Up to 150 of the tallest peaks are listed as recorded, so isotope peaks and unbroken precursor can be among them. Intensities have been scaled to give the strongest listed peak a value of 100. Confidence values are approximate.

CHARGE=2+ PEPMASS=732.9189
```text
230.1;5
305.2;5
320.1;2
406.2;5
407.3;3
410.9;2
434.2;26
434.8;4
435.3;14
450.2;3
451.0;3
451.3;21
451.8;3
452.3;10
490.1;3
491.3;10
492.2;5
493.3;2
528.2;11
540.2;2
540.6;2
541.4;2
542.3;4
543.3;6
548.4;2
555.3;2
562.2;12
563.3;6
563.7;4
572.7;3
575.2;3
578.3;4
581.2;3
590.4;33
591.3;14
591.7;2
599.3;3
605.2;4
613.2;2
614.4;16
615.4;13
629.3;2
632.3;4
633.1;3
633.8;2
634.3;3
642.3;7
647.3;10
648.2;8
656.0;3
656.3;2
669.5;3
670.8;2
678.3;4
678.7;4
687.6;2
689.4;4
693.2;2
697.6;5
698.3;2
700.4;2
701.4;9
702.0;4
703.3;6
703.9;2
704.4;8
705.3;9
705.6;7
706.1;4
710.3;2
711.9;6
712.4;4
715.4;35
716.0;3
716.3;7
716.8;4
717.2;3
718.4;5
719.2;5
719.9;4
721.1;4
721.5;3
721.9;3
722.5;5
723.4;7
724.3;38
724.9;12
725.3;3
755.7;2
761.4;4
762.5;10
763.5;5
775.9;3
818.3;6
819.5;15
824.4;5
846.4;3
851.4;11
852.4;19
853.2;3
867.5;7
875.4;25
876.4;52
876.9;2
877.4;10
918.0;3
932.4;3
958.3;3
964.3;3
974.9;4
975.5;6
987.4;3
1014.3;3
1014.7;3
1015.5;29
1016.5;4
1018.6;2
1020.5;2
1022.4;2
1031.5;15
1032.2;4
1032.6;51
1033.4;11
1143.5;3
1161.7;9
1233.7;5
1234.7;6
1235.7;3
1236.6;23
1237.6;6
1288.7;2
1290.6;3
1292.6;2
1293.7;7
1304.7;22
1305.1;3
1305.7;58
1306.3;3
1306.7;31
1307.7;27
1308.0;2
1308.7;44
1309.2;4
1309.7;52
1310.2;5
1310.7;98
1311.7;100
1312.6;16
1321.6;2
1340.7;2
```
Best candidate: (+304.21)-EGVGGFYK(+304.21), probability 90%
Mods: a TMTpro tag on the N-terminus and a TMTpro tag on K8
Calculated mass: 1463.8270 Da
Precursor mass error: -2.5 ppm
Bond coverage: 7 of 7
Protein's organism: Homo sapiens
Measured neutral mass: 1463.823 Da
Order not shown by the fragments: none
Matched peaks: a1 406.2 | b1 434.2 | y1 451.3 | b2 491.3 | a3 562.2 | b3 590.4 | b3 13C 591.3 | y2 614.4 | b4-H2O 629.3 | b4 647.3 | b5 704.4 | precursor-H2O++ 724.3 | precursor-NH3++ 724.9 | y3 761.4 | b6 851.4 | y5 875.4 | y7 1031.5

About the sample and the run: Organism: Homo sapiens. Experimental condition: strain: Ramos; material: cells; extract: streptavidin enrichment of probe-labelled proteins (protein-directed ABPP); method: TMT multiplex, MS3, Orbitrap; multiplexed conditions: DMSO or competitors FWG-1A, FWG-1B, FWG-2A, FWG-2B (50 µM, 3 h) followed by alkyne probes FWG-3A, FWG-3B, FWG-4A, FWG-4B (10 µM, 1 h); fraction: 08. Proteolysis was carried out with trypsin. The technique used to fragment the peptides was CID. Expect fragment mass errors of up to 0.5 m/z.